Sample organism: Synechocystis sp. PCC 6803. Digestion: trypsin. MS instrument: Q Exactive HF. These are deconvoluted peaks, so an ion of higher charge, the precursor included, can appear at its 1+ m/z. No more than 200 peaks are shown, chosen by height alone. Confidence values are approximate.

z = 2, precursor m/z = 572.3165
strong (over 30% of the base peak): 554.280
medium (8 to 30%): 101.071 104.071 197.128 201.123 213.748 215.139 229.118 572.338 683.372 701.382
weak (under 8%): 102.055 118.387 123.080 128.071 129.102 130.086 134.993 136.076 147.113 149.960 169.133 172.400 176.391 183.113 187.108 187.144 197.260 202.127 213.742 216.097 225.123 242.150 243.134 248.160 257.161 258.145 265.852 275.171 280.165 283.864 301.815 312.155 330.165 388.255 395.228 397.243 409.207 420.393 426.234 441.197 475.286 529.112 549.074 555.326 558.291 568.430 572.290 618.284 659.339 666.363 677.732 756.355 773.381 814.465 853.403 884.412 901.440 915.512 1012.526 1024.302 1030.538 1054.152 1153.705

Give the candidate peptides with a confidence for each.
LDTLEPSIQK - secure

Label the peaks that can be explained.
mz,ion
101.071,immonium Q
102.055,immonium E
129.102,y1-H2O
130.086,y1-NH3
147.113,y1
187.144,internal TL-CO
197.128,internal TL-H2O
201.123,a2
202.127,a2+i
215.139,internal TL
225.123,internal LE-H2O
229.118,b2
242.150,internal IQ
243.134,internal LE
257.161,y2-H2O
258.145,y2-NH3
275.171,y2
312.155,b3-H2O
330.165,b3
388.255,y3
426.234,internal PSIQ
475.286,y4
554.280,b5-H2O
683.372,y6-H2O
701.382,y6
814.465,y7
915.512,y8
1012.526,y9-H2O
1030.538,y9

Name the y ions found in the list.
y1, y2, y3, y4, y6, y7, y8 and y9.

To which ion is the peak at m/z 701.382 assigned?
At m/z 701.382: y6, corresponding to the last 6 residues (EPSIQK), charge 1+.

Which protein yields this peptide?
Uncharacterized protein (ssl5113, Q6ZEL7), residues 48 to 57.

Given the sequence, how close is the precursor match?
The deviation from the calculated m/z of 572.3164 is +0.1 ppm.